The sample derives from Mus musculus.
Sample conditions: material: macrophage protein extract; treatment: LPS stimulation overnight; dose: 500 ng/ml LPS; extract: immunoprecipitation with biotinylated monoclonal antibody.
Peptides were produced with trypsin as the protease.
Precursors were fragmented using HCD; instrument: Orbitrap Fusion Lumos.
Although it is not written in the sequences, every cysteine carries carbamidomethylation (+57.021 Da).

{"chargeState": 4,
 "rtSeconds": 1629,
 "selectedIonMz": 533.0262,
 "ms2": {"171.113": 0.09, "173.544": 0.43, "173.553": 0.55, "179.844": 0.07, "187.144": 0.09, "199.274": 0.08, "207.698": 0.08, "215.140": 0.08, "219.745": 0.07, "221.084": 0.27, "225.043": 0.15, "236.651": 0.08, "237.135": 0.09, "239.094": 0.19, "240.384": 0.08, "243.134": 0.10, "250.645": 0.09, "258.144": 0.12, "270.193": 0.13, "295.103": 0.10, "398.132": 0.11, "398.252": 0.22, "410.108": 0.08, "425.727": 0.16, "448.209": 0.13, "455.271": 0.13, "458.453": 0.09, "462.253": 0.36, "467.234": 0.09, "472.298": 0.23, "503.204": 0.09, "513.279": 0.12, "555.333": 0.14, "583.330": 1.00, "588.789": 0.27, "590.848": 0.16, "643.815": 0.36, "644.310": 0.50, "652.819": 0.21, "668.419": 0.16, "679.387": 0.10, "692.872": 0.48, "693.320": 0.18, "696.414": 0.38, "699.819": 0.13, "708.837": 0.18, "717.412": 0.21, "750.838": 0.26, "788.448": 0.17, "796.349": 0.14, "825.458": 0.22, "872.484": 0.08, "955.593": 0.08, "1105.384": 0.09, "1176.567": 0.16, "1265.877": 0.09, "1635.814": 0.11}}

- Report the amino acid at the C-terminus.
  Lysine, i.e. K.

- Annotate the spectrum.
    717.412 y6+
  788.448 y7+ +A
  1176.567 y11+
  588.789 y11++
  652.819 y12++ +Q
  270.193 b2+ +RL
  398.252 b3+ +Q
  455.271 b4+ +G
  583.330 b5+ +Q
  696.414 b6+ +L
  825.458 b7+ +E
  258.144 y2-H2O+
  643.815 y12-H2O++
  644.310 y12-NH3++
  679.387 b6-NH3+
  555.333 a5+
  668.419 a6+
  215.140 LE-CO internal
  243.134 LE internal

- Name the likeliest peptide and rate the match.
  RLQGQLEQGDDTAAEKLEK, probability 99%

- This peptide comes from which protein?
  ATP-binding cassette sub-family F member 1 (Abcf1, Q6P542), residues 388 to 406.